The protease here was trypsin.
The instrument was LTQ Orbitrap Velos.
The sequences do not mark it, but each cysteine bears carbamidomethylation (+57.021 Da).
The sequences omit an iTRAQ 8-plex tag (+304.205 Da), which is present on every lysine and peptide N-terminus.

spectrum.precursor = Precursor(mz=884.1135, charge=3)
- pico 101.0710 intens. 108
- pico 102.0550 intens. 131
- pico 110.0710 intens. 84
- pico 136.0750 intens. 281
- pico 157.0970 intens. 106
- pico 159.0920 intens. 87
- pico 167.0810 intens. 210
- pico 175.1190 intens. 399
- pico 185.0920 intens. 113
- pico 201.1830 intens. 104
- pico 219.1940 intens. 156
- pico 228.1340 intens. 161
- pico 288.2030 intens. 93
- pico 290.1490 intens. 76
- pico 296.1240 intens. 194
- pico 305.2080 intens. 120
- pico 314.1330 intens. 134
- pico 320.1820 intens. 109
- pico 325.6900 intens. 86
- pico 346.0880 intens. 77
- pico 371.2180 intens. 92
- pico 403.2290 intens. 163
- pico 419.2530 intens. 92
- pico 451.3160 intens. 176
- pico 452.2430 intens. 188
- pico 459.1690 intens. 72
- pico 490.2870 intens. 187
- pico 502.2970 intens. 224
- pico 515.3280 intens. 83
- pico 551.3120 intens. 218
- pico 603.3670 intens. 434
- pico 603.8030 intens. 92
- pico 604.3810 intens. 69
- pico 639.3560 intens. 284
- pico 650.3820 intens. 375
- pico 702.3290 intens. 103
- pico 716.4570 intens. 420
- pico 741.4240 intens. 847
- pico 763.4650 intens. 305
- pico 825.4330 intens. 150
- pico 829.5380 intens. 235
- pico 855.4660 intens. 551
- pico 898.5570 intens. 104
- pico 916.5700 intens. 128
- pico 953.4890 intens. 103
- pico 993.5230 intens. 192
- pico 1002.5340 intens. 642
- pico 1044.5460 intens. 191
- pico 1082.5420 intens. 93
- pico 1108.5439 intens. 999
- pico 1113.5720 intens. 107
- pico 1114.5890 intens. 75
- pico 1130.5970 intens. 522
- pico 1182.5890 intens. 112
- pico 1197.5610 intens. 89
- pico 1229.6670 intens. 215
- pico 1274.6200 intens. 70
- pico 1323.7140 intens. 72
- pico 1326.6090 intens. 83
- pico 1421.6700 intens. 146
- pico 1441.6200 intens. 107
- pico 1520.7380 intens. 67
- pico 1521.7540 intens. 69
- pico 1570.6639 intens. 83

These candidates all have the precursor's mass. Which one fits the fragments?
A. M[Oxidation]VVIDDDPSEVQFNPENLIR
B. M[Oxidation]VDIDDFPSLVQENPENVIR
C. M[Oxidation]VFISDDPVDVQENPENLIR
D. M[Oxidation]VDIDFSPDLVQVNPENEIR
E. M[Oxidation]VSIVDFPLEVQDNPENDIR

A, peptide M[Oxidation]VVIDDDPSEVQFNPENLIR. The counts of b and y ions that match are 17 for A, 4 for B, 8 for C, 4 for D and 5 for E.

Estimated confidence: 99%
Fragment annotation: Imm-Q at 101.0710; Imm-E at 102.0550; internal PS-CO at 157.0970; internal PS-H2O at 167.0810; y1 at 175.1190; internal PS at 185.0920; internal VQ at 228.1340; y2 at 288.2030; internal PSE-H2O at 296.1240; internal PSE at 314.1330; internal DDD at 346.0880; y6 2+ at 371.2180; b1 at 452.2430; internal IDDD at 459.1690; y4 at 515.3280; b2 at 551.3120; b3 at 650.3820; y6 at 741.4240; b4 at 763.4650; y7 at 855.4660; b6 at 993.5230; y8 at 1002.5340; b7-CH4SO at 1044.5460; b7 at 1108.5439; y9-NH3 at 1113.5720; y9 at 1130.5970; y10 at 1229.6670; b9-H2O at 1274.6200; b10 at 1421.6700; b11 at 1520.7380; b11 13C at 1521.7540